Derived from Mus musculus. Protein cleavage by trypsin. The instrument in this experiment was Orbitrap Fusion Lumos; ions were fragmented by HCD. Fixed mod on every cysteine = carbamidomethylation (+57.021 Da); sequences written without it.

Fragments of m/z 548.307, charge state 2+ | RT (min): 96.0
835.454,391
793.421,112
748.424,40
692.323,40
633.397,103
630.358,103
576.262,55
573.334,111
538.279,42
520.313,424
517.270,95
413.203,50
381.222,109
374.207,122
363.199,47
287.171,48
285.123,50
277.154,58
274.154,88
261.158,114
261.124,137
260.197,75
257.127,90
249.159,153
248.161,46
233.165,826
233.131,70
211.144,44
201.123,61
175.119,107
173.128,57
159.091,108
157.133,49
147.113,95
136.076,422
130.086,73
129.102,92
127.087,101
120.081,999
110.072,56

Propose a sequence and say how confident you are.
1. FISDIPYLK: 0.99

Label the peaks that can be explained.
147.113 y1, 260.197 y2, 520.313 y4, 633.397 y5, 748.424 y6, 835.454 y7, 261.158 b2, 129.102 y1-H2O, 130.086 y1-NH3, 233.165 a2, 173.128 IS-CO internal, 201.123 IS internal, 211.144 IP internal, 249.159 YL-CO internal, 261.124 PY internal, 277.154 YL internal, 374.207 IPY internal, 413.203 SDIP internal, 120.081 immonium F, 136.076 immonium Y

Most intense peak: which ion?
At m/z 120.081: immonium F, corresponding to the immonium ion of phenylalanine.